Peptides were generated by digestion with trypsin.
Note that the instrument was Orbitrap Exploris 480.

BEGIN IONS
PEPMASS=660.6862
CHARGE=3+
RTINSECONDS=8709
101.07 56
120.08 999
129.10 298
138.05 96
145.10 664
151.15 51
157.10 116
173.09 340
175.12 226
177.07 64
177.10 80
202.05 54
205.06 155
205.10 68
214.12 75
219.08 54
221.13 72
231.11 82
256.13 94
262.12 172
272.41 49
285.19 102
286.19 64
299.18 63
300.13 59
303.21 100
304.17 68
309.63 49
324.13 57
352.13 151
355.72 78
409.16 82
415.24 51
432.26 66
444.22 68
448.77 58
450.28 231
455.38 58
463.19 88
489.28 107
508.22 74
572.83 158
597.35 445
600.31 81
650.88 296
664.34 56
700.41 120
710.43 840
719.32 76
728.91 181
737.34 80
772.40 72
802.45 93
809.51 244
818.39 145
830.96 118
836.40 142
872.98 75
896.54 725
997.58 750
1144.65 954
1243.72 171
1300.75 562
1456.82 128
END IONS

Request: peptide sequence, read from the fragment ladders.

The precursor is at m/z 660.6862, its charge is 3+, and its neutral mass is 1979.037 Da.

y ions read from the C-terminal end; the starting point is water plus a proton (19.018):
y1 175.12: +156.10 = R
y2 303.21: +128.09 = K
y3 450.28: +147.07 = F
y4 597.35: +147.07 = F
y5 710.43: +113.08 = L/I
y6 809.51: +99.08 = V
y7 896.54: +87.03 = S
y8 997.58: +101.04 = T
y9 1144.65: +147.07 = F
y10 1243.72: +99.07 = V
y11 1300.75: +57.03 = G
y13 1456.82: +156.07 = tentatively G + V, order unknown
Last y -> MH+ (whole peptide): 523.22 = an unread stretch

Beginning at a proton (1.007), read the b ions from the N-terminus:
b2 173.09: +172.08 = tentatively A + T, order unknown
b 737.34: +564.25 = an unread stretch
b 836.40: +99.06 = V

Between the cleavages of b 173.09 and y 1456.82, by the precursor mass: 351.14 = an unread stretch

The steps fix [172.08 Da][351.14 Da][156.07 Da]GVFTSVLFFKR, where a mass stands for residues that they leave open. I and L are not distinguished.

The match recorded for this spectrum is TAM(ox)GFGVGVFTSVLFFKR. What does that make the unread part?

172.08 Da is TA, whose residues add up to 172.085.
351.14 Da is M(ox)GF, whose residues add up to 351.125.
156.07 Da is GV, whose residues add up to 156.090.
The whole peptide comes to 1979.034 Da, against 1979.037 measured.

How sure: 0.99
Marked peaks:
m/z 120.08: imm(F)
m/z 129.10: internal GV-CO
m/z 145.10: a2
m/z 157.10: internal GV
m/z 173.09: b2
m/z 175.12: y1
m/z 177.07: internal M(ox)G-CO
m/z 177.10: internal GF-CO
m/z 205.06: internal M(ox)G
m/z 205.10: internal GF
m/z 214.12: internal GVG
m/z 219.08: internal AM(ox)
m/z 256.13: b3-CH4SO
m/z 262.12: internal GFG
m/z 286.19: y2-NH3
m/z 299.18: y4²⁺
m/z 303.21: y2
m/z 304.17: internal FGV
m/z 352.13: internal M(ox)GF
m/z 355.72: y5²⁺
m/z 409.16: internal M(ox)GFG
m/z 448.77: y7²⁺
m/z 450.28: y3
m/z 572.83: y9²⁺
m/z 597.35: y4
m/z 650.88: y11²⁺
m/z 700.41: y12²⁺
m/z 710.43: y5
m/z 719.32: b8-H2O
m/z 728.91: y13²⁺
m/z 737.34: b8
m/z 772.40: b9-CH4SO
m/z 802.45: y14²⁺
m/z 809.51: y6
m/z 818.39: b9-H2O
m/z 830.96: y15²⁺
m/z 836.40: b9
m/z 896.54: y7
m/z 997.58: y8
m/z 1144.65: y9
m/z 1243.72: y10
m/z 1300.75: y11
m/z 1456.82: y13